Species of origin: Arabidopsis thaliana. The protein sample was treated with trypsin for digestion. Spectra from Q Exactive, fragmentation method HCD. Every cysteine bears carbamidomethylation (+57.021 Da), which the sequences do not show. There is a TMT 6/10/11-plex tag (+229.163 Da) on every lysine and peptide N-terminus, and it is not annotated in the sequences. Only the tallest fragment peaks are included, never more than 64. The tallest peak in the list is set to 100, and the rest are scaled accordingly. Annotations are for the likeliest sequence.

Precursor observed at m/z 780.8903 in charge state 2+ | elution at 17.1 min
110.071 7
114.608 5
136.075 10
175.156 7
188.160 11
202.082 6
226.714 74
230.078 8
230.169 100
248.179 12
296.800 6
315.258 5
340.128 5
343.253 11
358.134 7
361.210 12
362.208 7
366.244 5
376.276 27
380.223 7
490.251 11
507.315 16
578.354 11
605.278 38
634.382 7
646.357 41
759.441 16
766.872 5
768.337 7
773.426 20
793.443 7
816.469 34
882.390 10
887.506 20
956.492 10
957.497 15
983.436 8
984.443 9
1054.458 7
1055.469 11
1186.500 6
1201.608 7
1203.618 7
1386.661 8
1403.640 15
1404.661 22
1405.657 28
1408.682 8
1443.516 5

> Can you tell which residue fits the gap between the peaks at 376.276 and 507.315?
The interval measures 131.039 and matches methionine (M), residue mass 131.040.

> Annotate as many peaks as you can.
376.276 y1 +K | 507.315 y2 +M | 578.354 y3 +A | 793.443 y5 +NT | 956.492 y6 +Y | 361.210 b1 +M | 490.251 b2 +E | 605.278 b3 +D | 768.337 b4 +Y | 882.390 b5 +N | 983.436 b6 +T | 1054.458 b7 +A | 136.075 Imm-Y | 230.169 cleaved tag | 362.208 b1 13C | 984.443 b6 13C

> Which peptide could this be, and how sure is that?
MEDYNTAMK - almost certain

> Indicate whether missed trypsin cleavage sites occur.
There are none.

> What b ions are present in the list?
b1, b2, b3, b4, b5, b6 and b7.

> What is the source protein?
Phosphoglucan phosphatase LSF2, chloroplastic (LSF2, Q9SRK5), residues 68 to 76; it is shared, with other genes numbering 3.

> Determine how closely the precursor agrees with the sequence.
The m/z calculates to 780.8937, so the error is -4.4 ppm.